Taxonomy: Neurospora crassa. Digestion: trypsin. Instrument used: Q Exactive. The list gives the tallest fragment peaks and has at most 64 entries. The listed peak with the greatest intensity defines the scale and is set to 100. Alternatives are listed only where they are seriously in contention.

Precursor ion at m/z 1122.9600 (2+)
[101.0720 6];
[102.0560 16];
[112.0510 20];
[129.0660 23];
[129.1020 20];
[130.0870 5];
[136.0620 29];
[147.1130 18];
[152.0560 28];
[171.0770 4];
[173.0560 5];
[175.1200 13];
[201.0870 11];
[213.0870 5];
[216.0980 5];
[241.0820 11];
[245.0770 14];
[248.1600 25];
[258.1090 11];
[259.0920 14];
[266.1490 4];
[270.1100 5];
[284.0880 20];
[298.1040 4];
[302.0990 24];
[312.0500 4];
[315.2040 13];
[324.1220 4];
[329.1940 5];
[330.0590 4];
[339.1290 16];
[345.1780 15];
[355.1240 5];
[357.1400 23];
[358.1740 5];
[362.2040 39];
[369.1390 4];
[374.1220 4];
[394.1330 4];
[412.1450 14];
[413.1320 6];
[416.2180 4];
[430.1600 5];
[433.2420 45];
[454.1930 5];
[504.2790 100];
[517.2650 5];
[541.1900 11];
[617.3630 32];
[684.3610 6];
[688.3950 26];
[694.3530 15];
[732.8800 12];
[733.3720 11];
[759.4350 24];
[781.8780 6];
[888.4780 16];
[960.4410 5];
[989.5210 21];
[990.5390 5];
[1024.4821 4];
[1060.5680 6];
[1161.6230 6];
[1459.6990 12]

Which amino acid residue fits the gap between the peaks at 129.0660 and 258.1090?
The spacing of 129.0430 matches glutamate (E), whose residue mass is 129.0426.

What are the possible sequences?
{"GAEGDEEGGS[Phospho]DTATEAAIAANTK": 0.95}

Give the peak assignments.
mz,ion
147.1130,y1
248.1600,y2
362.2040,y3
433.2420,y4
504.2790,y5
617.3630,y6
688.3950,y7
759.4350,y8
888.4780,y9
989.5210,y10
1060.5680,y11
1161.6230,y12
129.0660,b2
258.1090,b3
430.1600,b5
129.1020,y1-H2O
130.0870,y1-NH3
345.1780,y3-NH3
416.2180,y4-NH3
1459.6990,y16-H3PO4
412.1450,b5-H2O
541.1900,b6-H2O
101.0720,a2
173.0560,internal-GD
201.0870,internal-AE
216.0980,internal-NT
241.0820,internal-EE-H2O
245.0770,internal-DE
259.0920,internal-EE
284.0880,internal-EGD-H2O
302.0990,internal-EGD
358.1740,internal-AANT
374.1220,internal-DEE
102.0560,E immonium